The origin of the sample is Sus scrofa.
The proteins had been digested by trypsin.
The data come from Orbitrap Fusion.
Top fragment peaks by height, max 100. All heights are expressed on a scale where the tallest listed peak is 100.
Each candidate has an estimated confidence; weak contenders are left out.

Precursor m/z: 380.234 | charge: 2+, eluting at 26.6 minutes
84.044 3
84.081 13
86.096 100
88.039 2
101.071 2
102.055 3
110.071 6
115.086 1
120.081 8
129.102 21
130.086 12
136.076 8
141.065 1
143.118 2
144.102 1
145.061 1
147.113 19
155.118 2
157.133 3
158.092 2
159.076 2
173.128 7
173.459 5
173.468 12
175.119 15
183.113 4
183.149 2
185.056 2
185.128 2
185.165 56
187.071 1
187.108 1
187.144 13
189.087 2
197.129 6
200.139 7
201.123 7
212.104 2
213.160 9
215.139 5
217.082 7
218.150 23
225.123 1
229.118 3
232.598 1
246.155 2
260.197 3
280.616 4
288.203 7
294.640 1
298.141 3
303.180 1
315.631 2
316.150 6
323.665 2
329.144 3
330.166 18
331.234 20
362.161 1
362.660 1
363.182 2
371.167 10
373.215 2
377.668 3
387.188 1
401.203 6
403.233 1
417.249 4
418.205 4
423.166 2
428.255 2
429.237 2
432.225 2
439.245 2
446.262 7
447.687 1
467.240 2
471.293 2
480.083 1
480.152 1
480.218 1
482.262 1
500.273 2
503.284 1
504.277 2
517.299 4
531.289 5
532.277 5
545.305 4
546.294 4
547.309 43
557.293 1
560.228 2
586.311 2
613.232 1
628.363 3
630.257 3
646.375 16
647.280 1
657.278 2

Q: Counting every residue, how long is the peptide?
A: 7 residues long.

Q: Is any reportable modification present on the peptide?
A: No modification to report.

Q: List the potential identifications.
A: IVTDLAK
Confidence: 98%

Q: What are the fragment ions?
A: 84.081 (K-NH3 immonium), 86.096 (L/I immonium), 88.039 (D immonium), 129.102 (y(1)-H2O), 130.086 (y(1)-NH3), 147.113 (y(1)), 157.133 (int. LA-CO), 185.128 (int. LA), 185.165 (a(2)), 189.087 (int. TD-CO), 200.139 (y(2)-H2O), 201.123 (y(2)-NH3), 213.160 (b(2)), 217.082 (int. TD), 218.150 (y(2)), 229.118 (int. DL), 298.141 (int. VTD-H2O), 316.150 (int. VTD), 330.166 (int. TDL), 331.234 (y(3)), 401.203 (int. TDLA), 429.237 (b(4)), 446.262 (y(4)), 547.309 (y(5)), 628.363 (y(6)-H2O), 646.375 (y(6))

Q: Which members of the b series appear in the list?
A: b2 and b4.

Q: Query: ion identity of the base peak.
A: For m/z 86.096, the assignment is L/I immonium: the immonium ion of leucine or isoleucine.

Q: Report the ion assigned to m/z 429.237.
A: m/z 429.237, ion b(4), the first 4 residues (IVTD), charge 1+.